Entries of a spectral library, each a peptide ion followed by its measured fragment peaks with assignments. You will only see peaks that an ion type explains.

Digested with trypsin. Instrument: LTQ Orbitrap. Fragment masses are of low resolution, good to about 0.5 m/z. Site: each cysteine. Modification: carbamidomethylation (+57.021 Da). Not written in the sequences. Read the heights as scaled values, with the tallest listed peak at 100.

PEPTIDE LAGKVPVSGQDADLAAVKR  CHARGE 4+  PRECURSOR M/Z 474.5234
184.81 <12> "b2"
411.09 <25> "y12³⁺"
570.77 <35> "y17³⁺"
594.94 <100> "y18³⁺"
615.98 <80> "y12²⁺"
714.04 <19> "y14²⁺"
752.30 <5> "b8"
How sure: 99%

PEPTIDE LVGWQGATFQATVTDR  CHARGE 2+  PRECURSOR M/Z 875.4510
391.21 <55> "y3"
428.20 <16> "a4"
456.08 <19> "b4"
490.31 <30> "y4"
584.16 <28> "b5"
591.30 <57> "y5"
592.36 <16> "y5+i"
647.91 <18> "y12²⁺"
662.32 <49> "y6"
663.37 <13> "y6+i"
712.17 <15> "b7"
769.47 <53> "y14²⁺"
790.27 <61> "y7"
791.38 <20> "y7+i"
795.18 <15> "b8-H2O"
813.35 <18> "b8"
866.32 <59> "parent-H2O²⁺"
937.33 <50> "y8"
938.39 <24> "y8+i"
1038.40 <69> "y9"
1039.35 <40> "y9+i"
1109.45 <21> "y10"
1110.54 <14> "y10+i"
1142.40 <14> "b11-NH3"
1166.33 <100> "y11"
1167.37 <66> "y11+i"
1294.46 <63> "y12"
1295.50 <22> "y12+i"
How sure: 99%

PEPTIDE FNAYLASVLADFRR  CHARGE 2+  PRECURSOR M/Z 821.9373
460.18 <14> "y3-H2O"
478.21 <81> "y3"
518.14 <100> "y9²⁺"
593.28 <10> "y4"
647.27 <46> "y5-NH3 or y11-H2O²⁺"
655.95 <9> "y11²⁺"
664.28 <16> "y5"
748.28 <58> "y13²⁺"
760.40 <13> "y6-NH3"
813.16 <86> "parent-H2O²⁺"
876.35 <17> "y7"
946.44 <14> "y8-NH3"
How sure: 99%